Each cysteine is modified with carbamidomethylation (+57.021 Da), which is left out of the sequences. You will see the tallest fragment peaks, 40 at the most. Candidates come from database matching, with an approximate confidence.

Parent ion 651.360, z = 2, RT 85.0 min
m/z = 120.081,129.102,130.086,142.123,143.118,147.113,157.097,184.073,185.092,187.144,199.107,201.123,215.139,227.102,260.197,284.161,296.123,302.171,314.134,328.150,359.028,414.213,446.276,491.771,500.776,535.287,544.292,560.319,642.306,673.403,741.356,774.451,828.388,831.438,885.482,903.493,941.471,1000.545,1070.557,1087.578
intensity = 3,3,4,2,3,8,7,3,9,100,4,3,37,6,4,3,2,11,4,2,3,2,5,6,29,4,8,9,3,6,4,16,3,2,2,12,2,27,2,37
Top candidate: TISPETLNWLK
Reliability: 99%
Also possible: none found
Monoisotopic mass: 1300.7027 Da
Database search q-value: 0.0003
Source protein: Nitrogen regulatory protein areA GATA-like domain-containing protein (A0A0F7SKR6)
Precursor neutral mass: 1300.705 Da
Order not fixed by the main ion series: T1-I2
Fragment matches:
m/z 147.113: y1
m/z 260.197: y2
m/z 446.276: y3
m/z 560.319: y4
m/z 673.403: y5
m/z 774.451: y6
m/z 903.493: y7
m/z 1000.545: y8
m/z 500.776: y8++
m/z 1087.578: y9
m/z 544.292: y9++
m/z 215.139: b2
m/z 302.171: b3
m/z 129.102: y1-H2O
m/z 130.086: y1-NH3
m/z 885.482: y7-H2O
m/z 491.771: y8-H2O++
m/z 1070.557: y9-NH3
m/z 535.287: y9-H2O++
m/z 284.161: b3-H2O
m/z 187.144: a2
m/z 157.097: internal SP-CO
m/z 185.092: internal SP
m/z 199.107: internal PE-CO
m/z 201.123: internal IS
m/z 227.102: internal PE
m/z 296.123: internal SPE-H2O
m/z 314.134: internal SPE
m/z 328.150: internal PET
m/z 414.213: internal LNW
m/z 741.356: internal PETLNW

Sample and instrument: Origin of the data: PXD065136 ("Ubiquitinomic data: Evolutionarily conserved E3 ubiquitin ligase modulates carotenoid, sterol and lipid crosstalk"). In terms of species, the sample is from Phaffia rhodozyma. Recorded for this sample: strain: CBS 6938; material: cells; time: 12 h culture; extract: K-ε-GG ubiquitin remnant peptide enrichment. For digestion, trypsin was used. The instrument was Q Exactive HF-X, and the fragmentation method was HCD.